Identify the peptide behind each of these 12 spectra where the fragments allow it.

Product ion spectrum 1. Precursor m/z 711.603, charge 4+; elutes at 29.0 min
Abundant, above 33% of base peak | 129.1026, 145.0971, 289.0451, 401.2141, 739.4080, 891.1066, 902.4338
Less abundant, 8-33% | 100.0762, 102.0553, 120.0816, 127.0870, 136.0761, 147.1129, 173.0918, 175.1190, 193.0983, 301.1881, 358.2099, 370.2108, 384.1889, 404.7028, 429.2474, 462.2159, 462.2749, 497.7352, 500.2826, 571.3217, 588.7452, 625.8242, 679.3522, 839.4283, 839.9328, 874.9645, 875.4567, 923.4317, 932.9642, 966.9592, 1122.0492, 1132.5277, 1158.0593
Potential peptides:
- ATPARPGEAEDAAERPLQDEPAAAAGPGK [very likely]
Ion assignments: Imm-E = 102.0553, y1-H2O = 129.1026, a2 = 145.0971, y1 = 147.1129, b2 = 173.0918, y3 = 301.1881, y4 = 358.2099, y9²⁺ = 370.2108, y5 = 429.2474, y6 = 500.2826, y7 = 571.3217, y9 = 739.4080, y17²⁺ = 839.4283, y17²⁺ 13C = 839.9328, y18²⁺ = 874.9645, y27³⁺ = 891.1066

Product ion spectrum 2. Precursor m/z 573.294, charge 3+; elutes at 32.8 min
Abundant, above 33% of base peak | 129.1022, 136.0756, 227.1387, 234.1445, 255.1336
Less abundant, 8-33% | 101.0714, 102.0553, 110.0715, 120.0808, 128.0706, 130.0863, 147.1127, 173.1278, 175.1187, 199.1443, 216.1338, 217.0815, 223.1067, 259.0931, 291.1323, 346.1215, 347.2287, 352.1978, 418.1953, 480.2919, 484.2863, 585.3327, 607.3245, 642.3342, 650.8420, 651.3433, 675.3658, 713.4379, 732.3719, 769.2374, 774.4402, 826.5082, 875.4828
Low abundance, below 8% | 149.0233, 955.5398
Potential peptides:
- [Delta:H(2)C(2)]-VEYSEEELKTHISK [very likely]
Ion assignments: Imm-E = 102.0553, Imm-H = 110.0715, y1-H2O = 129.1022, y1-NH3 = 130.0863, Imm-Y = 136.0756, y1 = 147.1127, y2-H2O = 216.1338, int SE = 217.0815, a2 = 227.1387, y2 = 234.1445, b2 = 255.1336, int EE = 259.0931, int SEE = 346.1215, y3 = 347.2287, int THI = 352.1978, b3 = 418.1953, int LKTH = 480.2919, y4 = 484.2863, y5 = 585.3327, y10²⁺ = 607.3245, y11²⁺ = 650.8420, y11²⁺ 13C = 651.3433, y12²⁺ = 732.3719, y7 = 826.5082

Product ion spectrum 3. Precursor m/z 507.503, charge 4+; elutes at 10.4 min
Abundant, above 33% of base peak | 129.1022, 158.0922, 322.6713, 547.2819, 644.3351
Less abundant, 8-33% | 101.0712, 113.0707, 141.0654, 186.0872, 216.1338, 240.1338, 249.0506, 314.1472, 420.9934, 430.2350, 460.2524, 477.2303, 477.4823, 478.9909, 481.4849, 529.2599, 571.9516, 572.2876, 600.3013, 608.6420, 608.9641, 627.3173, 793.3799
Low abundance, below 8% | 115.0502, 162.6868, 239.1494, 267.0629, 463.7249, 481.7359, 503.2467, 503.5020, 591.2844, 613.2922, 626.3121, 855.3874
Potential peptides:
- NAQKSNQN[Ammonia-loss]GKDSKPSSTPR [long shot]
- NAQKSN[Ammonia-loss]QNGKDSKPSSTPR [long shot]
- NAQKSNQ[Ammonia-loss]NGKDSKPSSTPR [long shot]
These differ only in where the modification sits.
Ion assignments for the leading candidate: Imm-Q = 101.0712, a2 = 158.0922, b2 = 186.0872, int KS = 216.1338, b3 = 314.1472, y6²⁺ = 322.6713, y8²⁺ = 430.2350, y4 = 460.2524, y18⁴⁺ = 478.9909, precursor-NH3⁴⁺ = 503.2467, precursor-NH3⁴⁺ 13C = 503.5020, y15³⁺ = 529.2599, y5 = 547.2819, y16³⁺ = 571.9516, y16³⁺ 13C = 572.2876, y6 = 644.3351, y15²⁺ = 793.3799

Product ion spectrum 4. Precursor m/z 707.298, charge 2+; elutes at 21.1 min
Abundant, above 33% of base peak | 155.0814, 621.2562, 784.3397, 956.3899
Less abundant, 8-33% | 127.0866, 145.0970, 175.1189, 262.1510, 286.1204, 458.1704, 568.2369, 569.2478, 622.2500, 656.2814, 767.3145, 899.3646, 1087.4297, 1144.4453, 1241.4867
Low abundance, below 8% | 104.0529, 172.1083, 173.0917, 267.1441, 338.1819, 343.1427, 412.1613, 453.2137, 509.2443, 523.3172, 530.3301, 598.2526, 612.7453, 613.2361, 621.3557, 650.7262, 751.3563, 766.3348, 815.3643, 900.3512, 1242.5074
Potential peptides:
- TAPGMGDQSGC[Propionamide]YR [likely]
Ion assignments: Imm-M = 104.0529, a2 = 145.0970, b2-H2O = 155.0814, b2 = 173.0917, y1 = 175.1189, int PGM = 286.1204, y2 = 338.1819, int PGMG = 343.1427, int PGMGD = 458.1704, y4 = 569.2478, y11-NH3²⁺ = 612.7453, y11²⁺ = 621.2562, y5 = 656.2814, y6-H2O = 766.3348, y6-NH3 = 767.3145, y6 = 784.3397, y7 = 899.3646, y8 = 956.3899, y9 = 1087.4297, y10 = 1144.4453

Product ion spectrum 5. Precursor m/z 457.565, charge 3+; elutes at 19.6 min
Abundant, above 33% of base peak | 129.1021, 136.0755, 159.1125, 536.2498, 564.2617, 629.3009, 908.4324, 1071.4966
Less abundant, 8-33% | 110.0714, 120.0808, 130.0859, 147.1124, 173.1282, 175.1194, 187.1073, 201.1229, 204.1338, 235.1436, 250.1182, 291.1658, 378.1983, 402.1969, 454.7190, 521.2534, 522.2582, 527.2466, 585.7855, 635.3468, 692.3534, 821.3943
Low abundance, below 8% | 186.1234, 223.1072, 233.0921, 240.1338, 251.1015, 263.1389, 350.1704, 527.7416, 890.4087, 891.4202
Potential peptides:
- ISVYSEKGESSGK [near certain]
Ion assignments: y1-H2O = 129.1021, y1-NH3 = 130.0859, Imm-Y = 136.0755, y1 = 147.1124, a2 = 173.1282, y2-H2O = 186.1234, y2-NH3 = 187.1073, b2 = 201.1229, y2 = 204.1338, int YS-CO = 223.1072, int YS-H2O = 233.0921, int VY-CO = 235.1436, int YS = 251.1015, int VY = 263.1389, y3 = 291.1658, int SVY = 350.1704, y4 = 378.1983, y8-H2O²⁺ = 402.1969, y9²⁺ = 454.7190, y10-H2O²⁺ = 527.2466, y10-NH3²⁺ = 527.7416, y10²⁺ = 536.2498, y6 = 564.2617, y11²⁺ = 585.7855, y12²⁺ = 629.3009, y7 = 692.3534, y8 = 821.3943, y9 = 908.4324, y10 = 1071.4966

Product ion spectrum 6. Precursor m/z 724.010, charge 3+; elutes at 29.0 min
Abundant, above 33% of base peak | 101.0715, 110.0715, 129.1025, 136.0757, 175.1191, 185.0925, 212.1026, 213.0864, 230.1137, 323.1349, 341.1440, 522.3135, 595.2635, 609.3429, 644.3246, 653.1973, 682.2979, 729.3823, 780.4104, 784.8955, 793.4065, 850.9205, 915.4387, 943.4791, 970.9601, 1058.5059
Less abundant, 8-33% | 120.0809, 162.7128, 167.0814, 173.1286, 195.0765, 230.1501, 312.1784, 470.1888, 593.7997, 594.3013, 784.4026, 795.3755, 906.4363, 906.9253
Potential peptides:
- [Delta:H(2)C(2)]-EGQEDQGLTKDYGNSPLHR [very likely]
Ion assignments: Imm-Q = 101.0715, Imm-H = 110.0715, Imm-Y = 136.0757, y1 = 175.1191, a2 = 185.0925, b2-H2O = 195.0765, b2 = 213.0864, int TK = 230.1501, y2 = 312.1784, b3-H2O = 323.1349, b3 = 341.1440, b4 = 470.1888, y4 = 522.3135, y10²⁺ = 593.7997, y10²⁺ 13C = 594.3013, y5 = 609.3429, y11²⁺ = 644.3246, y13²⁺ = 729.3823, y7 = 780.4104, y14-H2O²⁺ = 784.4026, y14-NH3²⁺ = 784.8955, y14²⁺ = 793.4065, y15²⁺ = 850.9205, y16-H2O²⁺ = 906.4363, y16-NH3²⁺ = 906.9253, y16²⁺ = 915.4387, y8 = 943.4791, y17-NH3²⁺ = 970.9601, y9 = 1058.5059

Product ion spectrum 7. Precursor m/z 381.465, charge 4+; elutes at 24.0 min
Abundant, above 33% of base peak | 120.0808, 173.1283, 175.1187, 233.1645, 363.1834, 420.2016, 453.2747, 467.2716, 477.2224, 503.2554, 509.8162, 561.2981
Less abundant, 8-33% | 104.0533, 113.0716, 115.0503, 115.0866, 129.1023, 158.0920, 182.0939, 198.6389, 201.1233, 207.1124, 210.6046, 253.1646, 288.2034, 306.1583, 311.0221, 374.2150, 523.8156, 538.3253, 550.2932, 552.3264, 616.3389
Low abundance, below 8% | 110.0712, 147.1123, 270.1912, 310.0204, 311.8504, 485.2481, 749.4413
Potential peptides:
- LRGPGGPR[Dimethyl]GGLGGGMR [likely]
Ion assignments: Imm-M = 104.0533, y1-NH3 = 158.0920, y1 = 175.1187, y3²⁺ = 182.0939, y4²⁺ = 210.6046, b2-NH3 = 253.1646, b2 = 270.1912, y2 = 306.1583, b10³⁺ = 311.8504, y3 = 363.1834, y4 = 420.2016, b10²⁺ = 467.2716, y5 = 477.2224, b11²⁺ = 523.8156, y12²⁺ = 550.2932, b12²⁺ = 552.3264

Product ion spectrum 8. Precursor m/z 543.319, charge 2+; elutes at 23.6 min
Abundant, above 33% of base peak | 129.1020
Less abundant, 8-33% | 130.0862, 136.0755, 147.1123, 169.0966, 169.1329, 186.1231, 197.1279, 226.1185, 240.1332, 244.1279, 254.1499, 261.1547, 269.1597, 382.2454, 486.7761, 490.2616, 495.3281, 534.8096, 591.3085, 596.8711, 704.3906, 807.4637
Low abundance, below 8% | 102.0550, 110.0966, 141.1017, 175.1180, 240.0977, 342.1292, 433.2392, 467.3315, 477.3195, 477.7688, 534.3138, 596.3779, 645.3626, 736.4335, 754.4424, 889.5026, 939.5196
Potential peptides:
- [Delta:H(2)C(2)]-LGGKLTGTANK [likely]
Ion assignments: y1-H2O = 129.1020, y1-NH3 = 130.0862, y1 = 147.1123, a2 = 169.1329, int GK = 186.1231, b2 = 197.1279, y2-NH3 = 244.1279, b3 = 254.1499, y2 = 261.1547, b4 = 382.2454, y4 = 433.2392, a5 = 467.3315, b5-H2O = 477.3195, y5 = 490.2616, b5 = 495.3281, precursor-H2O²⁺ = 534.3138, precursor-NH3²⁺ = 534.8096, y6 = 591.3085, b6 = 596.3779, y7 = 704.3906, b8-H2O = 736.4335, b8 = 754.4424, b9-H2O = 807.4637, y9 = 889.5026, b10 = 939.5196

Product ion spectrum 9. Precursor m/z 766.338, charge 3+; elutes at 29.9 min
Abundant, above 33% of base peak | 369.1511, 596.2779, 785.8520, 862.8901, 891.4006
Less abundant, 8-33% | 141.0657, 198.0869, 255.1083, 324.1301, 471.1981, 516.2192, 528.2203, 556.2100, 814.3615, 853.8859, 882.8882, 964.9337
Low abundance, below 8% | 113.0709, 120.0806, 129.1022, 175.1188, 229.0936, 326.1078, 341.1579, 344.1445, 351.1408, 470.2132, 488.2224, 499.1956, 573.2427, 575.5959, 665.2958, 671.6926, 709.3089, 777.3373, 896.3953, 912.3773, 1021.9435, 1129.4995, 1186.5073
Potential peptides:
- [Delta:H(2)C(2)]-GGGGNFGPGPGSNFRGGSDGYGSGR [very likely]
Ion assignments: a2 = 113.0709, Imm-F = 120.0806, b2 = 141.0657, y1 = 175.1188, b3 = 198.0869, int GGN = 229.0936, b4 = 255.1083, a5 = 341.1579, b5-H2O = 351.1408, b5 = 369.1511, a6 = 488.2224, b6-NH3 = 499.1956, b6 = 516.2192, b7-NH3 = 556.2100, b7 = 573.2427, y6 = 596.2779, y13²⁺ = 665.2958, b9-H2O = 709.3089, y16-NH3²⁺ = 777.3373, y16²⁺ = 785.8520, y17²⁺ = 814.3615, y18-H2O²⁺ = 853.8859, y18²⁺ = 862.8901, y19-NH3²⁺ = 882.8882, y19²⁺ = 891.4006, y10 = 912.3773, y20²⁺ = 964.9337

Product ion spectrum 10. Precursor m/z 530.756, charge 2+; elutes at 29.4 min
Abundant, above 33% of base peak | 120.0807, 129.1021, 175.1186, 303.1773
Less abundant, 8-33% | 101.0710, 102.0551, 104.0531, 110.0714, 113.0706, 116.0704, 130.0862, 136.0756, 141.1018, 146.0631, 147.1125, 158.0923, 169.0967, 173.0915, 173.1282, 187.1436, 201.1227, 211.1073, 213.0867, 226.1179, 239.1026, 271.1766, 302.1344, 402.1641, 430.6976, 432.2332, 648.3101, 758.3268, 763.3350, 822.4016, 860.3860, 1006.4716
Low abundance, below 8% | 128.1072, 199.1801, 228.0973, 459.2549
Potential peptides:
- VTPDTDWAR [very likely]
Ion assignments: y1-NH3 = 158.0923, a2 = 173.1282, y1 = 175.1186, b2 = 201.1227, y7²⁺ = 430.6976, y3 = 432.2332, y5 = 648.3101, y6 = 763.3350, y7 = 860.3860

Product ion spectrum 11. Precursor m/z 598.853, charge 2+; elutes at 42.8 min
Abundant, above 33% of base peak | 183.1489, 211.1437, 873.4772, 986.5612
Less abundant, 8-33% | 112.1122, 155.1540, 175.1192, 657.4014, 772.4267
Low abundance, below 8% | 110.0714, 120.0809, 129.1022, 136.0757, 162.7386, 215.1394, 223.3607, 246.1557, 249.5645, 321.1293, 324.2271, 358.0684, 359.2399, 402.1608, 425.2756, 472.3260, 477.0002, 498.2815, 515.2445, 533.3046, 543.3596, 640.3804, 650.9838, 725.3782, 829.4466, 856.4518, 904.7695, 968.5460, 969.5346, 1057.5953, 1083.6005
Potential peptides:
- [Delta:H(2)C(2)]-IALTDNALIAR [likely]
Ion assignments: a1 = 112.1122, y1 = 175.1192, a2 = 183.1489, b2 = 211.1437, int LT = 215.1394, y2 = 246.1557, b3 = 324.2271, y3 = 359.2399, int TDNA = 402.1608, b4 = 425.2756, y4 = 472.3260, y5 = 543.3596, y6-NH3 = 640.3804, y6 = 657.4014, b7 = 725.3782, y7 = 772.4267, y8-NH3 = 856.4518, y8 = 873.4772, y9-H2O = 968.5460, y9-NH3 = 969.5346, y9 = 986.5612, y10 = 1057.5953

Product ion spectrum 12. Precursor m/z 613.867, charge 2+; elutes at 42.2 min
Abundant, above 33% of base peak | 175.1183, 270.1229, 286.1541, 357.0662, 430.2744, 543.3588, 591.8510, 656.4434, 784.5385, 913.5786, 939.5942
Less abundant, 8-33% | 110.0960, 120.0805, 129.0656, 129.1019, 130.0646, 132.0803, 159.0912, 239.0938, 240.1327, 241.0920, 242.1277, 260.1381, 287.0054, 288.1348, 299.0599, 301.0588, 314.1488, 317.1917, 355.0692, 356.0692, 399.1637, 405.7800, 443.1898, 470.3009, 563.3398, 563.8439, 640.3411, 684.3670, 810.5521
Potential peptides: no reliable match

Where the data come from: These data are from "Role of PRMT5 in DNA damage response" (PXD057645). The sample under study is from Homo sapiens. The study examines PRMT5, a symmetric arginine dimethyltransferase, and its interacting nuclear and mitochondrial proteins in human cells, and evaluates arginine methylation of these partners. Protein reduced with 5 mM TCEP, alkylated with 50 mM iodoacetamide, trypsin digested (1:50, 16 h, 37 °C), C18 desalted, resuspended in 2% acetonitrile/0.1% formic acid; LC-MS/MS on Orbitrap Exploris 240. The digestion used trypsin. Mass spectrometer Orbitrap Exploris 240, fragmentation HCD.